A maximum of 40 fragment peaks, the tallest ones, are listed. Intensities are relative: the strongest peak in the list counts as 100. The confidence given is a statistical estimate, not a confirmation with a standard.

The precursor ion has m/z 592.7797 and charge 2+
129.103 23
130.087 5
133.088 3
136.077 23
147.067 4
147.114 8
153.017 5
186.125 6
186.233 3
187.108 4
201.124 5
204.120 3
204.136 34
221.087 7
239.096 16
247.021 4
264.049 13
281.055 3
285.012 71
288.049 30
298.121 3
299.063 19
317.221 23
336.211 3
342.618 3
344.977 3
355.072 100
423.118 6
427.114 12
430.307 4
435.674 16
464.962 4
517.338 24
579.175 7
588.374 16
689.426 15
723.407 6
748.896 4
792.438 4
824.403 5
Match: (+43.01)-Q(+0.98)YC(+57.02)TASLLGK [more likely than not] / (+43.01)-QYC(+57.02)TASLLGK as its M+1 isotope [less likely]
Either deamidation, or the instrument picked a heavier isotope.
From protein: Four and a half LIM domains protein 5 (FHL5, Q5TD97)
Identified fragments, assuming the first: {"129.103": "y1-H2O", "130.087": "y1-NH3", "136.077": "Imm-Y", "147.114": "y1", "186.125": "y2-H2O", "187.108": "y2-NH3", "204.136": "y2", "317.221": "y3", "336.211": "y7-H2O++", "430.307": "y4", "517.338": "y5", "588.374": "y6", "689.426": "y7"}

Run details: This one is from Homo sapiens. Peptide fragmentation: HCD.